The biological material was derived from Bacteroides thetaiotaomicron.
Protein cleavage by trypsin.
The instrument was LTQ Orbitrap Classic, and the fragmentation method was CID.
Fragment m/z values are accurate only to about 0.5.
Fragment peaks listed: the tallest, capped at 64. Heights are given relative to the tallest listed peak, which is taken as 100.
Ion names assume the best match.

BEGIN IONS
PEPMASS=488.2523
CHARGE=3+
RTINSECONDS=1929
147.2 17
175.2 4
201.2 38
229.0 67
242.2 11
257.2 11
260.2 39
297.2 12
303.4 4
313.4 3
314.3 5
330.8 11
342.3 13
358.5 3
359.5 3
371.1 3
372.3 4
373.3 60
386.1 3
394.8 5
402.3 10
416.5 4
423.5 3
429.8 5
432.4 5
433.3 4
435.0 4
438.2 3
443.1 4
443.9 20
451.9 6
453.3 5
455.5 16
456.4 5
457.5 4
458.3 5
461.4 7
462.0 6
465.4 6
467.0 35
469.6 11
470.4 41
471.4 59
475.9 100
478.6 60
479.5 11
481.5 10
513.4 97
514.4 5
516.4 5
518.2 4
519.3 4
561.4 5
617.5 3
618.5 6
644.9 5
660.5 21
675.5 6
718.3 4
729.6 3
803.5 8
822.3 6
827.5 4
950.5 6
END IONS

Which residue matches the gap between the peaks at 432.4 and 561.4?
It works out to 129.0, which fits glutamate (E) (residue mass 129.0).

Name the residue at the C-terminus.
R = arginine.

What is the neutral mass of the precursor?
1461.735 Da. Working: subtract the proton mass 1.00728 from the m/z, then multiply by 3.

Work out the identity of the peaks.
175.2 -> y1; 303.4 -> y2; 416.5 -> y3; 513.4 -> y4; 660.5 -> y5; 330.8 -> y5++; 394.8 -> y6++; 423.5 -> y7++; 451.9 -> y8++; 516.4 -> y9++; 432.4 -> b4; 561.4 -> b5; 675.5 -> b7; 803.5 -> b8; 402.3 -> b8++; 950.5 -> b9; 475.9 -> b9++; 644.9 -> b12++; 467.0 -> b9-H2O++; 257.2 -> a3 or y4++; 514.4 -> y4 isotope

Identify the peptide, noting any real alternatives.
KVGFEGGQM(ox)PLQR - confident, 99%

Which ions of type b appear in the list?
b4, b5, b7, b8, b9 and b12.

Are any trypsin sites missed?
The chain stayed uncut after K1, which makes 1.

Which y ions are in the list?
y1, y2, y3, y4, y5, y6, y7, y8 and y9.